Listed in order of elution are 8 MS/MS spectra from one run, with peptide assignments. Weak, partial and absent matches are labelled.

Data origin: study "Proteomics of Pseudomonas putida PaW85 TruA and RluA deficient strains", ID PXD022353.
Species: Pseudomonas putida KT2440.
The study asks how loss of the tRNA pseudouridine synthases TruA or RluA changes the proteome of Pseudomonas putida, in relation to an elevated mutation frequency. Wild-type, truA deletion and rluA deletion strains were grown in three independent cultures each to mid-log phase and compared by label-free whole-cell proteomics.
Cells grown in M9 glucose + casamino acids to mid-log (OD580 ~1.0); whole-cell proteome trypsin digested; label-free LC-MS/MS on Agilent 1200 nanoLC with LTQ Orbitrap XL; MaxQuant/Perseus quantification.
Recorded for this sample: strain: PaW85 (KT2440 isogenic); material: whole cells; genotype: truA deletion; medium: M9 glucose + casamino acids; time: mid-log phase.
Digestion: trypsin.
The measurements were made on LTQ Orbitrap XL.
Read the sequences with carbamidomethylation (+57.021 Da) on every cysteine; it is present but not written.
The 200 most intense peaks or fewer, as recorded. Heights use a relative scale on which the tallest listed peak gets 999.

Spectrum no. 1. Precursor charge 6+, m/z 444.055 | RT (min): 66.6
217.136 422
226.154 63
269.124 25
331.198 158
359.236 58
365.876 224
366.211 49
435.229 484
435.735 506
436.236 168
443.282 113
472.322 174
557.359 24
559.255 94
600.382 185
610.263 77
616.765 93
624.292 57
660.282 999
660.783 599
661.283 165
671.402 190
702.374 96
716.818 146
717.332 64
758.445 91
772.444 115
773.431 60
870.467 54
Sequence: MISDESDRFNPRDPKPADAGKPSK with an M+1 precursor (0.60)
Fragment annotation:
a2	217.136
y3	331.198
y11^3	365.876
y11^3+i	366.211
y9^2	435.735
y9^2+i	436.236
y7	702.374
y9	870.467

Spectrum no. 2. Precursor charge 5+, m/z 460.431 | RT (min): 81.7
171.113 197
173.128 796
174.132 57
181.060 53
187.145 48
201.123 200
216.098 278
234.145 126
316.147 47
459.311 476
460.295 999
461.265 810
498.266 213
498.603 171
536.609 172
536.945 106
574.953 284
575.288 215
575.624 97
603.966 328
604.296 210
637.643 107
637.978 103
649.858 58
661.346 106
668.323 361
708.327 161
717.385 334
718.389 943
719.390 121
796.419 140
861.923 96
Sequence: GLSQTSDDGHLNFKKGETFSK with an M+2 precursor (0.99)
Cleavages seen: 11 of 20
Fragment annotation:
b2	171.113
int. LS-CO	173.128
int. LS-CO+i	174.132
int. LS	201.123
int. SQ	216.098
y2	234.145
y13^3	498.266
y13^3+i	498.603
y14^3	536.609
y14^3+i	536.945
y15^3	574.953
y15^3+i	575.288
y15^3+2i	575.624
y16^3	603.966
y16^3+i	604.296
y17^3	637.643
y17^3+i	637.978
y11^2	649.858
y6	668.323
y12^2	718.389
y7	796.419
y15^2	861.923

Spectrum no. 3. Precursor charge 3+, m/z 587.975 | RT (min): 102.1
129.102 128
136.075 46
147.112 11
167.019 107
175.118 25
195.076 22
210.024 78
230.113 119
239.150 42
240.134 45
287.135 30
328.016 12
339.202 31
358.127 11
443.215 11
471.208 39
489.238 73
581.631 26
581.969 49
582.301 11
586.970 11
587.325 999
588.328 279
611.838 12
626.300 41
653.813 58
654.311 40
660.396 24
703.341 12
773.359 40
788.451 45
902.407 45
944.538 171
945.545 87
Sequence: QKVVGAYLEFHGEGAR with an M+1 precursor (0.90)
Cleavages seen: 7 of 15
Fragment annotation:
immonium Y	136.075
y1	175.118
b2-H2O	239.150
b2-NH3	240.134
b3-NH3	339.202
y5	489.238
precursor-H2O^3	581.631
precursor-NH3^3	581.969
precursor-NH3^3+i	582.301
y6	626.300
y12^2	653.813
y12^2+i	654.311
y13^2	703.341
y7	773.359
y8	902.407

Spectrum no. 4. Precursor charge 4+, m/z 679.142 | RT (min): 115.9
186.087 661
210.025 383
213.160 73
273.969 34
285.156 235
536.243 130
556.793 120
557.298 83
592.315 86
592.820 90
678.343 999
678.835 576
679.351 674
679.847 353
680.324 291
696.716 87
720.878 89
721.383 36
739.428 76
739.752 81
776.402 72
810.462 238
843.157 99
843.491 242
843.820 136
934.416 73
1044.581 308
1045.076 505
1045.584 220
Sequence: GQVLVKPGSVKPHTKFTAEVYVLSK with an M+1 precursor (0.60)
Fragment annotation:
b2	186.087
int. VL	213.160
b3	285.156
y19^3	696.716
y20^3	739.428
y23^3	843.157
b16-H2O^2	843.491
y19^2	1044.581
y19^2+i	1045.076
y19^2+2i	1045.584

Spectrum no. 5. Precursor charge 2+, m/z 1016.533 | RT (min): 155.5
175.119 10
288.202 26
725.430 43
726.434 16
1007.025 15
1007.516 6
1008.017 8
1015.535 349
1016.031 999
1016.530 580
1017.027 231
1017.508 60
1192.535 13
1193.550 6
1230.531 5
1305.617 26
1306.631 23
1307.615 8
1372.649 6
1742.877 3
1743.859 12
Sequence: IVALRGDLPSGMGMASGELR with an M+2 precursor (0.60)
Fragment annotation:
y1	175.119
y2	288.202
b7	725.430
b7+i	726.434
precursor-NH3^2	1007.025
y12	1192.535
y13	1305.617
y13+i	1306.631
b18	1742.877

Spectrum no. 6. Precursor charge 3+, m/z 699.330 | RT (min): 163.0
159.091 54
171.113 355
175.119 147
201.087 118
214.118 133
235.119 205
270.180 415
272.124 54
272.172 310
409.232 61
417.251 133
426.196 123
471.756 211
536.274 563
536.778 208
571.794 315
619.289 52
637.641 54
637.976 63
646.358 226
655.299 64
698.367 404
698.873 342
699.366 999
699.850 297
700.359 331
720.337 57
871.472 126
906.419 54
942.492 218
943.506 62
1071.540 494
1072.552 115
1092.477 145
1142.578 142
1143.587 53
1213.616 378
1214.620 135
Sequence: NAPHTAAELVGEWTHGYSR (0.85)
Cleavages seen: 6 of 18
Fragment annotation:
immonium W	159.091
y1	175.119
y5	619.289
y17^3	637.641
y17^3+i	637.976
y6	720.337
y7	906.419
y9	1092.477

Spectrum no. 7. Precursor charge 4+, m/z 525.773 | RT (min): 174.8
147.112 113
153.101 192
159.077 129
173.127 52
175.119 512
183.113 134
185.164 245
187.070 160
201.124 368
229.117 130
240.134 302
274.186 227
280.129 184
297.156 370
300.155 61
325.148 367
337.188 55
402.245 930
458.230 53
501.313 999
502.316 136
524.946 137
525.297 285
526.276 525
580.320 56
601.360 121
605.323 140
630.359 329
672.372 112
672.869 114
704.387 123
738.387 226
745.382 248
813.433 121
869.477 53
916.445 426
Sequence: GSLEALNGSLGALGNDEVQVR with an M+1 precursor (0.30); alternatively GSLEALNGSLAGLGNDEVQVR with an M+1 precursor (0.30); alternatively GSLEALQGSLGGLGNDEVQVR with an M+1 precursor (0.30)
More than one peptide fits the precursor and some of the fragments.
Fragment annotation for the leading candidate:
int. SL-CO	173.127
y1	175.119
int. SL-H2O	183.113
int. SL	201.124
int. EV	229.117
b3-H2O	240.134
y2	274.186
y3	402.245
y4	501.313
y4+i	502.316
y5	630.359
y6	745.382
y8	916.445

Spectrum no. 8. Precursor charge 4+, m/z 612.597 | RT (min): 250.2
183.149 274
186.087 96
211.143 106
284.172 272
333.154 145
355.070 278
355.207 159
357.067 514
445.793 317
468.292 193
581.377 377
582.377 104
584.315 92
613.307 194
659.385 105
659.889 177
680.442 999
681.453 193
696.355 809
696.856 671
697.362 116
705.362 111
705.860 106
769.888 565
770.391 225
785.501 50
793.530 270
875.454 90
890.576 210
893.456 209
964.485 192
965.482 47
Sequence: QGFLAFTRPYLDFPIVILAHK with an M+1 precursor (0.99)
Cleavages seen: 10 of 20
Fragment annotation:
int. PI-CO	183.149
b2	186.087
int. PI	211.143
y2	284.172
b3	333.154
y3	355.207
y8^2	445.793
y4	468.292
y5	581.377
y5+i	582.377
y6	680.442
b12-H2O^2	696.355
b12-H2O^2+i	696.856
b12-H2O^2+2i	697.362
b12^2	705.362
b12^2+i	705.860
b13-H2O^2	769.888
b13-H2O^2+i	770.391
y7	793.530
b15-NH3^2	875.454
y8	890.576